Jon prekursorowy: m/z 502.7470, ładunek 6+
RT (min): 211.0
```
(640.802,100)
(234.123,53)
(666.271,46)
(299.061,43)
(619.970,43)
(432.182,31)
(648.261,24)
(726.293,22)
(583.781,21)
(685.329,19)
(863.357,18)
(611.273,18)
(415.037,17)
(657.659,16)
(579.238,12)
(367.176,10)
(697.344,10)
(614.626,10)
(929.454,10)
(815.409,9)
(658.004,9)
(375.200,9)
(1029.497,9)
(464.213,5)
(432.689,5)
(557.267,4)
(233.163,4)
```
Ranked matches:
1. KGDYDSINFINNFLHQIKHDGTYDR as its M+1 isotope - high
Theoretical neutral mass: 3009.4369 Da; Explained intensity: 49%; Bond coverage: 10 of 24; Precursor neutral mass: 3010.438 Da (M+1 peak); Residues whose order the peaks leave open: K1-Y4, I7-F9, F13-L14, H15-K18, G21-R25
Matched peaks: y5 at 611.27; y6 +D at 726.29; y7 +H at 863.36; y7^2 at 432.18; y11^2 at 685.33; y13^2 +FL at 815.41; y15^2 +NN at 929.45; y15^3 at 619.97; y16^3 +I at 657.66; b4 at 464.21; b5 +D at 579.24; b6 +S at 666.27; b6-H2O at 648.26; int. INF at 375.20

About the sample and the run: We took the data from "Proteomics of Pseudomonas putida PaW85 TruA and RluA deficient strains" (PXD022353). Taxonomy: Pseudomonas putida KT2440. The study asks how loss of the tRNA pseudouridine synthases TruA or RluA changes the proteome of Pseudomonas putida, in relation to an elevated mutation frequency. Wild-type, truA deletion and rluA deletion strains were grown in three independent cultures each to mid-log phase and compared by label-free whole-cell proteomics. The sample: strain: PaW85 (KT2440 isogenic); material: whole cells; genotype: rluA deletion; medium: M9 glucose + casamino acids; time: mid-log phase. Enzymatic digestion was performed using trypsin. Note that the instrument was LTQ Orbitrap XL.